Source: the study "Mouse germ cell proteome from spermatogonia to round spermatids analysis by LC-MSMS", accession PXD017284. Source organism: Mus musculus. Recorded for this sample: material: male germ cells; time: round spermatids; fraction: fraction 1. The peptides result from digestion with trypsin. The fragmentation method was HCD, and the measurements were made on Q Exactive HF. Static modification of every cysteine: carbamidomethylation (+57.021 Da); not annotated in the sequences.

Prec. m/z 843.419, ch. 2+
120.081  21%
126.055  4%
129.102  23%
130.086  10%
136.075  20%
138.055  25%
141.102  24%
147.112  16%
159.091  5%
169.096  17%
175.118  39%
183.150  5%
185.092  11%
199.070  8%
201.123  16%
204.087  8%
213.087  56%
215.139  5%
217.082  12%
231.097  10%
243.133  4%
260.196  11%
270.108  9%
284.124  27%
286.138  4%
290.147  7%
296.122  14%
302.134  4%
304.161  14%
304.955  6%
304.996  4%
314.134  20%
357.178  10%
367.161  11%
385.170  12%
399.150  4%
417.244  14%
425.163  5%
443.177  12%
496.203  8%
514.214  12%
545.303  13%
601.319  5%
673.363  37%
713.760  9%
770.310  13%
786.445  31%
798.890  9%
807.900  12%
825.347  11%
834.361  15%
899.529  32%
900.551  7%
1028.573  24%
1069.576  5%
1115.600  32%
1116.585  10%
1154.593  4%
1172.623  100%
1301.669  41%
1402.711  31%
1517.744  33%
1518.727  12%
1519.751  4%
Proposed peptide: APDTEGSELLQQLER
ID confidence: 0.99
PTMs: none; Formula: C70H116N20O28; Cleavages seen: 14 of 14; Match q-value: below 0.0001
Fragment matches:
141.10  a2
169.10  b2
175.12  y1
185.09  int(PD-CO)
199.07  int(DT-H2O)
213.09  int(PD)
215.14  int(EL-CO)
217.08  int(DT)
231.10  int(TE)
243.13  int(EL)
284.12  b3
296.12  int(PDT-H2O)
304.16  y2
314.13  int(PDT)
357.18  a4
367.16  b4-H2O
385.17  b4
417.24  y3
443.18  int(PDTE)
496.20  b5-H2O
514.21  b5
545.30  y4
673.36  y5
786.45  y6
798.89  y14-H2O 2+
807.90  y14 2+
899.53  y7
1028.57  y8
1115.60  y9
1172.62  y10
1301.67  y11
1402.71  y12
1517.74  y13